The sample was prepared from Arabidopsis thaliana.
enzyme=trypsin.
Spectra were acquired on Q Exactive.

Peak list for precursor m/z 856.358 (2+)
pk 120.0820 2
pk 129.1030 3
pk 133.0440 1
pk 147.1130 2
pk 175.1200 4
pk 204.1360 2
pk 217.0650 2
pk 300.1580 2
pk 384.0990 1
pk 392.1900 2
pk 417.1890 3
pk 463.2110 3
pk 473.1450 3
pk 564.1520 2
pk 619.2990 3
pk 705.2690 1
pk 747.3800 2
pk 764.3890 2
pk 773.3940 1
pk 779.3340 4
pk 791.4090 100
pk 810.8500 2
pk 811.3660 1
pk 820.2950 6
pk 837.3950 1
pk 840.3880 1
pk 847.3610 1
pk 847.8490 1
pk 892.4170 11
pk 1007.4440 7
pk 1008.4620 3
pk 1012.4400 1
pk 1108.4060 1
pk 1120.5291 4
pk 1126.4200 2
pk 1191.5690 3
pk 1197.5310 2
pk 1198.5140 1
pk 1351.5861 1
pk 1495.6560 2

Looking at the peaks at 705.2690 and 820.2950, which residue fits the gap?
The gap equals 115.0260 and corresponds to aspartate (D), which has a residue mass of 115.0269.

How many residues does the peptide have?
16 amino acid residues.

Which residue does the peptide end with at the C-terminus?
R = arginine.

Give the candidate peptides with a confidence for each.
M[Oxidation]S[Dehydrated]GSC[Carbamidomethyl]ALDLC[Carbamidomethyl]GVAC[Carbamidomethyl]GR
Certainty: highly likely

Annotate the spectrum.
133.04 (immonium C(cam)); 175.12 (y1); 217.07 (b2); 300.16 (internal-ALD); 463.21 (y4); 619.30 (y6); 705.27 (b7); 779.33 (y7); 820.30 (b8); 847.36 (p-H2O++); 847.85 (p-NH3++); 892.42 (y8); 1007.44 (y9); 1120.53 (y10); 1191.57 (y11); 1351.59 (y12); 1495.66 (y14)

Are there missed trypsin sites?
Missed sites: 0.